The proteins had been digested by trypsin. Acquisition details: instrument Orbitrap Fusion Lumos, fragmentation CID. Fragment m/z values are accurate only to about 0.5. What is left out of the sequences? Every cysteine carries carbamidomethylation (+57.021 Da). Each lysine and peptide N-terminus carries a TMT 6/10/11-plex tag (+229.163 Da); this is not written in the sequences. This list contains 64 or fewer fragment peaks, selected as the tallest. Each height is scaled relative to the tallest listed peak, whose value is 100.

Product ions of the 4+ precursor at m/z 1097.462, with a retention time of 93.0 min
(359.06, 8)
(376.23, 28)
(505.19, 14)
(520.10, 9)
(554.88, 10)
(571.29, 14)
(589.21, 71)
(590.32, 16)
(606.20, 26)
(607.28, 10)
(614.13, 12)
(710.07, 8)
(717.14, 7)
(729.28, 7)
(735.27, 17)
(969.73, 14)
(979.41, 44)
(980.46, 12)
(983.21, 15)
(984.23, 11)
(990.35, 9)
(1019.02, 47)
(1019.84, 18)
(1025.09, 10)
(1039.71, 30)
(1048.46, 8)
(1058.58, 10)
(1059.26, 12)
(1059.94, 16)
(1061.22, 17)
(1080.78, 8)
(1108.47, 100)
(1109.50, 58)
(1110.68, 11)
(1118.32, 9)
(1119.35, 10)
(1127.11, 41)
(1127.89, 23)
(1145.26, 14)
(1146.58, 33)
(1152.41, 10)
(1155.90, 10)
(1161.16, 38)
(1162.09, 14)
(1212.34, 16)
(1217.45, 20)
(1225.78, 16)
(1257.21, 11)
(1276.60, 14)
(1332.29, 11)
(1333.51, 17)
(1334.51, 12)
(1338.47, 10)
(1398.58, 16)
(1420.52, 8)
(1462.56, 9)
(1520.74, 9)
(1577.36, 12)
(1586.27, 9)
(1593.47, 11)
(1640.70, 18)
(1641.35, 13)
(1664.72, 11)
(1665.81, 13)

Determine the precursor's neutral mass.
4385.819 Da, i.e. (m/z − 1.00728) × 4.

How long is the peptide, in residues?
Its length is 34 residues.

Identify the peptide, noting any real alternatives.
1. EETPPPVEPEEEEDTEDAGLDDWEAMAS(ph)DEETEK, 0.90
2. EETPPPVEPEEEEDTEDAGLDDWEAMASDEET(ph)EK, 0.05
Too few site-determining ions to place the modification firmly.

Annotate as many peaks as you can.
- 1108.47: b8
- 589.21: b3
- 1109.50: b8 iso1
- 1019.02: y16-H3PO4^2
- 979.41: y6 or b7
- 1127.11: b18^2
- 1161.16: y18^2
- 1146.58: b19-H2O^2 or y7
- 376.23: y1
- 606.20: y3
- 1217.45: y8
- 1333.51: y21^2
- 735.27: y4
- 1225.78: y19^2
- 590.32: b3 iso1
- 505.19: y2
- 571.29: b3-H2O
- 1119.35: y8-H3PO4
- 554.88: b8^2
- 1155.90: b19^2
- 607.28: y3 iso1
- 1462.56: y23^2
- 359.06: b1
- 1420.52: b23^2
- 1048.46: y7-H3PO4
- 717.14: y4-H2O

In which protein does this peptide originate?
Eukaryotic translation initiation factor 5B (EIF5B, O60841), residues 484 to 517.

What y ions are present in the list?
y1, y2, y3, y4, y8, y18, y19, y21 and y23.